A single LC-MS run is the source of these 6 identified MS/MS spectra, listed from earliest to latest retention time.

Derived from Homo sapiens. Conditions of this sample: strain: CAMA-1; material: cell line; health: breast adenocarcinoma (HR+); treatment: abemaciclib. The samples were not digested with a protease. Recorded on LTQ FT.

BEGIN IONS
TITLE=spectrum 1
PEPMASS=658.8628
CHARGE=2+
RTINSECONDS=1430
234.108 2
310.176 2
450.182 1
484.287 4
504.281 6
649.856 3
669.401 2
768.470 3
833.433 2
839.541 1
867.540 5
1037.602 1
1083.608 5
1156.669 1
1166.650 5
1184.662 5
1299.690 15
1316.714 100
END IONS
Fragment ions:
  234.108 y2
  450.182 y4
  484.287 b4
  649.856 parent-18^2
  669.401 b6
  768.470 b7
  833.433 y8
  839.541 a8
  867.540 b8
  1083.608 b10
  1156.669 a11
  1166.650 b11-18
  1184.662 b11
  1316.714 parent
Sequence: RIVDGKVVSETN 99%

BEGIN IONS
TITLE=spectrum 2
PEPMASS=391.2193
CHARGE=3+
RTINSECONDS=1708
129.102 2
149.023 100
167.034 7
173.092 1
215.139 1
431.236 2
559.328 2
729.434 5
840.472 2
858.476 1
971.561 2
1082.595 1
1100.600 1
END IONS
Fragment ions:
  173.092 a2
  431.236 y4
  559.328 y5
  729.434 y7
  840.472 y8-18
  858.476 y8
  971.561 y9
  1082.595 b10
  1100.600 y10
Sequence: AEIEGLKGQRA 90%

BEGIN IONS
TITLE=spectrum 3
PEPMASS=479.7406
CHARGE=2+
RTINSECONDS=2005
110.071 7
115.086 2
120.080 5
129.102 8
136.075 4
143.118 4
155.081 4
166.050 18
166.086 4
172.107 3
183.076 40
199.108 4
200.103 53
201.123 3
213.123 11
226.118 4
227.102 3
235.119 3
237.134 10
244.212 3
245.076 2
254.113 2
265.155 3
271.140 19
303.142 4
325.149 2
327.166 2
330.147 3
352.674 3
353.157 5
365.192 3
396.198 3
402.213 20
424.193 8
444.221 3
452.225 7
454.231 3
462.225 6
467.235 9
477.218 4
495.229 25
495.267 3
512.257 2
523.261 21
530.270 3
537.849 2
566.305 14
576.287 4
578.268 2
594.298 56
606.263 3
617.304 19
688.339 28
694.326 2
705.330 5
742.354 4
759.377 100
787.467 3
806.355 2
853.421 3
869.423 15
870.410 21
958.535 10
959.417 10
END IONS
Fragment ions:
  110.071 immonium H
  120.080 immonium F
  166.086 y1
  172.107 a2
  183.076 b2-17
  200.103 b2
  237.134 int(HV)
  254.113 b3-17
  265.155 y2
  271.140 b3
  325.149 b4-17
  353.157 int(SQH)
  365.192 int(QHV)
  402.213 y3
  424.193 int(ASQH)
  444.221 y8^2
  452.225 int(SQHV)
  512.257 y4-18
  530.270 y4
  617.304 y5
  688.339 y6
  694.326 b7
  742.354 y7-17
  759.377 y7
  869.423 y8-18
  870.410 y8-17
Sequence: AQAASQHVF 99%

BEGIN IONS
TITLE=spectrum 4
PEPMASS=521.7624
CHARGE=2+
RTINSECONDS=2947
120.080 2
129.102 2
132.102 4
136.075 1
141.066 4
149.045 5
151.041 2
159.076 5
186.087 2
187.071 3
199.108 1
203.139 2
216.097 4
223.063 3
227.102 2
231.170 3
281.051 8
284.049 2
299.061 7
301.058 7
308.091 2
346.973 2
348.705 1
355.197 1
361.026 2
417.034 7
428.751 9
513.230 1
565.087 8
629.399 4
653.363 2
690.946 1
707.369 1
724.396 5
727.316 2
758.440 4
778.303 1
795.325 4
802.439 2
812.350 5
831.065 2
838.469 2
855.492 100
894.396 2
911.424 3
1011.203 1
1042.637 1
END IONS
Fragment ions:
  132.102 y1
  186.087 b2
  231.170 y2
  795.325 b8-17
  812.350 b8
  894.396 b9-17
  911.424 b9
Sequence: GQNPTNAEVL 90%

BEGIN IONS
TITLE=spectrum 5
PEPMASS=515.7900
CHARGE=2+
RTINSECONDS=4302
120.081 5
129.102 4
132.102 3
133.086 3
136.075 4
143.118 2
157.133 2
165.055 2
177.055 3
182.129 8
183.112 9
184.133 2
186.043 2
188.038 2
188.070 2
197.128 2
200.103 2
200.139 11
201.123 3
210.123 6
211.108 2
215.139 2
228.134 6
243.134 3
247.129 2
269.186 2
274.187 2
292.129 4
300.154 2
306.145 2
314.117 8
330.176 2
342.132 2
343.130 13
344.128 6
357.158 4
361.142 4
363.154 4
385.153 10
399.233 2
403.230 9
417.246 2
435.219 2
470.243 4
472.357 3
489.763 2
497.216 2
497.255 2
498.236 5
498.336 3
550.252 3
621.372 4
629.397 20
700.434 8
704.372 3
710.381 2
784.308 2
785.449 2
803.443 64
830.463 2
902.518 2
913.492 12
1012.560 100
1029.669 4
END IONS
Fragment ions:
  200.139 a2
  210.123 b2-18
  211.108 b2-17
  215.139 int(IE-28)
  228.134 b2
  243.134 int(IE)
  274.187 y2
  314.117 b3-17
  385.153 b4-17
  399.233 int(IER)
  403.230 y3
  497.255 b5-18
  498.236 b5-17
  629.397 y5
  700.434 y6
  803.443 y7
  902.518 y8
  913.492 b8
Sequence: QVCAIIERV 99%

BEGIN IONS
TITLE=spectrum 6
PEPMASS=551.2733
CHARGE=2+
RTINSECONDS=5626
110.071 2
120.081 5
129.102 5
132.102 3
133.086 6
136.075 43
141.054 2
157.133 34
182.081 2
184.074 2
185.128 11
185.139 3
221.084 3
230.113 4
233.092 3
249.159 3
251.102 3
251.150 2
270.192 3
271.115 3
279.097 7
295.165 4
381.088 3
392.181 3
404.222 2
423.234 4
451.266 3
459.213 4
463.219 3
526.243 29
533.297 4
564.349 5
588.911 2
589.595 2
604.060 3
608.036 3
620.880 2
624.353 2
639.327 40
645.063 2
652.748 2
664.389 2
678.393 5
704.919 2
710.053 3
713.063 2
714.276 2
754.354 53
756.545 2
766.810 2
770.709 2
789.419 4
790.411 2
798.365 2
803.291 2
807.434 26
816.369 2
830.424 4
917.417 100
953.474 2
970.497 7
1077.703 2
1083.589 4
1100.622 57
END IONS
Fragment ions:
  120.081 immonium F
  136.075 immonium Y
  157.133 a2
  185.128 b2
  251.102 int(YD-28)
  279.097 int(YD)
  392.181 int(LYD)
  423.234 y3
  459.213 y7^2
  463.219 b4
  526.243 y4
  639.327 y5
  754.354 y6
  917.417 y7
Sequence: ALYDICFRT 99%
Probably mixed in: HLSIINEYL (2+, m/z 551.30): y1 132.102, b2 251.150, y2 295.165, b4 451.266, b5 564.349, b6 678.393, b7 807.434, b8 970.497